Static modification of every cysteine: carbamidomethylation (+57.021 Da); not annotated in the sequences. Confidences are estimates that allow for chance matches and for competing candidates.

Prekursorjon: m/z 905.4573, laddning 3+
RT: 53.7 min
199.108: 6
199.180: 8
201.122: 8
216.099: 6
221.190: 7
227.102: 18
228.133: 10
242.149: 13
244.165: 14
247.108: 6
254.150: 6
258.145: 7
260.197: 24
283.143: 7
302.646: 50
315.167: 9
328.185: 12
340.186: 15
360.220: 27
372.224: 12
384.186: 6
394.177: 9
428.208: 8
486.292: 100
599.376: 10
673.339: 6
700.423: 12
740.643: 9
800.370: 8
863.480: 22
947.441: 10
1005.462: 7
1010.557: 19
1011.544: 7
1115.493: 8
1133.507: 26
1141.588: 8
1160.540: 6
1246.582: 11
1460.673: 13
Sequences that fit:
  LQGELSGDFGELVDLMFYTIPELK	very strong, 99%
Mods: none | Explained intensity: 63% | Cleavages seen: 14 of 23 | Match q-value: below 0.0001 | Protein: Annexin (EmuJ_000041200, A0A087VWP5) | Location: 76-99 | Protein's organism: Echinococcus multilocularis
Peak annotations: 199.108 int. PE-CO, 201.122 int. LS, 227.102 int. PE, 242.149 b2+, 258.145 int. LSG, 260.197 y2+, 328.185 int. LVD, 340.186 int. IPE, 428.208 b4+, 486.292 y4+, 599.376 y5+, 700.423 y6+, 800.370 b8+, 863.480 y7+, 947.441 b9+, 1010.557 y8+, 1115.493 b11-H2O+, 1133.507 b11+, 1141.588 y9+, 1246.582 b12+, 1460.673 b14+

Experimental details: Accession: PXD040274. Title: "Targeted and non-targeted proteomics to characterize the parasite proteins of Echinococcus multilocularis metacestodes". The sample was prepared from Echinococcus multilocularis. Recorded for this sample: material: metacestode vesicle tissue; method: nanoLC C18, Q Exactive, data-dependent label-free. Digestion: trypsin. Acquired with HCD fragmentation.